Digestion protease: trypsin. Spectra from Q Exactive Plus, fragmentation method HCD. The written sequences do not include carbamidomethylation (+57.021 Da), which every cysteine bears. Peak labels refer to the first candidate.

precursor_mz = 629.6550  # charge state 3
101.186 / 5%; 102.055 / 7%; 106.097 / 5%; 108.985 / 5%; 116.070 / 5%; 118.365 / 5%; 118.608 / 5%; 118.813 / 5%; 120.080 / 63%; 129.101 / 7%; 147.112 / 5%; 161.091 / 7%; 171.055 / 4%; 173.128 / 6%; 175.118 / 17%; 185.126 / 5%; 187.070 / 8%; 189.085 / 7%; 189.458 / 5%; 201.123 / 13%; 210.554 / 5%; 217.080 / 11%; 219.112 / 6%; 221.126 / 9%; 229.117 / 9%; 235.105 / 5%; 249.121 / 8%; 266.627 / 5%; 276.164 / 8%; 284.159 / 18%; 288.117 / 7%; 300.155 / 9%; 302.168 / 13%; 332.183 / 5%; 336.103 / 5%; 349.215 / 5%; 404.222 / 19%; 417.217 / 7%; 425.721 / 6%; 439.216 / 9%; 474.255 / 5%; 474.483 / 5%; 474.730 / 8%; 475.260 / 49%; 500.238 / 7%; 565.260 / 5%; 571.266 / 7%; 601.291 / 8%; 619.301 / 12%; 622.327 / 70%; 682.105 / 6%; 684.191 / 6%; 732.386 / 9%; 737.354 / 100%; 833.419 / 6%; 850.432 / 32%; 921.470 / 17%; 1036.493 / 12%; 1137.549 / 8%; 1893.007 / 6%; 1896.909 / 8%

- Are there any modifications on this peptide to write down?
  None to report.

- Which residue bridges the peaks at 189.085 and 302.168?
  A residue mass of 113.084, that of leucine or isoleucine (L/I), matches the observed gap of 113.083.

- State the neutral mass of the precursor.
  First m/z − 1.00728, then × 3: 1885.943 Da.

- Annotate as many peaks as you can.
  y1 +R = 175.118, y2 +T = 276.164, y3 +Q = 404.222, y4 +A = 475.260, y5 +F = 622.327, y6 +D = 737.354, y7 +L = 850.432, y7 2+ = 425.721, y8 +A = 921.470, y9 +D = 1036.493, y10 +T = 1137.549, b2 +TS = 189.085, b3 +L = 302.168, y7-NH3 = 833.419, b3-H2O = 284.159, b6-H2O = 619.301, b7-H2O = 732.386, a2 = 161.091, internal SL-CO = 173.128, internal AL = 185.126, internal DA = 187.070, internal SL = 201.123, internal TD = 217.080, internal FA = 219.112, internal FT-CO = 221.126, internal LD = 229.117, internal FT = 249.121, internal TDA = 288.117, internal DAL = 300.155, immonium F = 120.080

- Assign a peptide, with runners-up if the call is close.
  TSLFTSITDALDFAQTR
Certainty: 99%

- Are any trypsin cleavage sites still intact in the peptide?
  There are none.

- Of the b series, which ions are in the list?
  b2 and b3.